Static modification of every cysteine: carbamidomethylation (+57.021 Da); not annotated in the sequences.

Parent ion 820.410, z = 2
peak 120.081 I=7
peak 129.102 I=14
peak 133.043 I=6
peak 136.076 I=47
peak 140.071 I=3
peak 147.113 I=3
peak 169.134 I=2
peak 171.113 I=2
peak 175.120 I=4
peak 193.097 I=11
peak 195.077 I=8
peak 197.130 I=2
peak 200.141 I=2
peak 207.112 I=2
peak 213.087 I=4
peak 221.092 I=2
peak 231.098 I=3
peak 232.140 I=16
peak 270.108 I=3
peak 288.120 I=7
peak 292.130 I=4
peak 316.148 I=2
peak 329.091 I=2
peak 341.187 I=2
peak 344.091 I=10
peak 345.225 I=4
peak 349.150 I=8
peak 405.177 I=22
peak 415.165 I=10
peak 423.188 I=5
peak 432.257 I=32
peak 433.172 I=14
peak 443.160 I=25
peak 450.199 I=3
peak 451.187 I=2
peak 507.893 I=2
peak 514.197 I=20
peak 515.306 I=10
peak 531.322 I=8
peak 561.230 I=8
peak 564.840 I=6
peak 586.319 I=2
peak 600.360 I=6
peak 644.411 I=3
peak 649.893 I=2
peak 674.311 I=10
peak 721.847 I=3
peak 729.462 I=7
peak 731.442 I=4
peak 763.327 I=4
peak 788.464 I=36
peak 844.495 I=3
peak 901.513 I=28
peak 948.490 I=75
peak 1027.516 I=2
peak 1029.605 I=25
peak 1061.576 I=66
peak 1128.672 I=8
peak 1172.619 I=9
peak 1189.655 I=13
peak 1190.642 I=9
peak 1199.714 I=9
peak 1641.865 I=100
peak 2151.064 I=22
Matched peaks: 175.120: y_1 | 232.140: y_2 | 345.225: y_3 | 432.257: y_4 | 531.322: y_5 | 644.411: y_6 | 731.442: y_7 | 788.464: y_8 | 948.490: y_9 | 1061.576: y_10 | 231.098: b_2 | 288.120: b_3 | 451.187: b_4 | 1172.619: y_11-NH3 | 586.319: y_11-H2O^2 | 213.087: b_2-H2O | 270.108: b_3-H2O | 433.172: b_4-H2O | 561.230: b_5-H2O | 674.311: b_6-H2O | 423.188: a_4 | 171.113: internal LG | 193.097: internal GY-CO | 221.092: internal GY | 292.130: internal YQ | 349.150: internal GYQ | 450.199: internal TGYQ | 133.043: Imm-C(cam) | 136.076: Imm-Y
Proposed sequence: ETGYQLCGSLVSLGR
Est. probability: 99%
Modifications: only the fixed ones; Molecular formula: C69H114N20O24S; Monoisotopic mass: 1638.8036 Da; Matched intensity: 50%; Protein: Uncharacterized protein (NEMVEDRAFT_v1g222046, A7T431); Protein positions: 250-264

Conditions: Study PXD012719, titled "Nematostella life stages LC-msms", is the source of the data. Sample origin: Nematostella vectensis. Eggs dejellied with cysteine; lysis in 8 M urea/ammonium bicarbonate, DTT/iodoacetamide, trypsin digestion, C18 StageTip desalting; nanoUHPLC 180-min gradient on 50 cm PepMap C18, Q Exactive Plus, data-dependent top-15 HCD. Proteins were cut into peptides with trypsin. Note that fragments of known charge are reported as if singly charged.